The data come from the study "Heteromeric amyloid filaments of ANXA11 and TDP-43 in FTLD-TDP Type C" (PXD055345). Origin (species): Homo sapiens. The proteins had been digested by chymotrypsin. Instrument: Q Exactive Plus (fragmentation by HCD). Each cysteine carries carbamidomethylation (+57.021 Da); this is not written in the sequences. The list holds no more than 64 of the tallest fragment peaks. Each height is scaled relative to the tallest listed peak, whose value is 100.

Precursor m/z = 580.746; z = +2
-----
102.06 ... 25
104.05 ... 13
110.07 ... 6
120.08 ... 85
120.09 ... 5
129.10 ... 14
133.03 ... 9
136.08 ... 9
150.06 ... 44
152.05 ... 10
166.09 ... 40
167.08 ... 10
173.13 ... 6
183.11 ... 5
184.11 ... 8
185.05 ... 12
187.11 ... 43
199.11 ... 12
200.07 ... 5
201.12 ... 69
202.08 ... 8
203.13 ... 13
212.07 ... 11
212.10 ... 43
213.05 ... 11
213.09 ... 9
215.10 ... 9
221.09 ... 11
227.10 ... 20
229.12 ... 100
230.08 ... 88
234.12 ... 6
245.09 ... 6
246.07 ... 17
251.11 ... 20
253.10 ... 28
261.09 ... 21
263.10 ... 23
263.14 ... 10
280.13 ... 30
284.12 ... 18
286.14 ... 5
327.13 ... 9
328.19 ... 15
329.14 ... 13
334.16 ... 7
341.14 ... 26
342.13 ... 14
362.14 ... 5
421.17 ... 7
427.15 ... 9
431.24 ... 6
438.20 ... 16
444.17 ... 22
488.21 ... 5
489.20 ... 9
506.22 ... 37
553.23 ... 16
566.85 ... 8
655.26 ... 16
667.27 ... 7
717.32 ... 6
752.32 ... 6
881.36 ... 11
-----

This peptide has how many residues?
Length: 10 residues.

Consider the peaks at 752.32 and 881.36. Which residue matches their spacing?
Observed difference: 129.04. Matching residue: glutamate (E). Residue mass: 129.04.

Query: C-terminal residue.
It is phenylalanine (F).

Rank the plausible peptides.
{"DNVDPNPENF": "99%"}

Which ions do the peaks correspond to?
102.06 → E immonium
120.08 → F immonium
166.09 → y1
202.08 → a2
212.07 → b2-H2O
213.05 → b2-NH3
230.08 → b2
263.10 → y2-NH3
280.13 → y2
327.13 → int(DPN)
329.14 → b3
341.14 → int(NPE)
427.15 → b4-NH3
438.20 → int(PNPE)
444.17 → b4
488.21 → y4-H2O
489.20 → y4-NH3
506.22 → y4
655.26 → b6
717.32 → y6
752.32 → b7
881.36 → b8

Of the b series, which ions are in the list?
b2, b3, b4, b6, b7 and b8.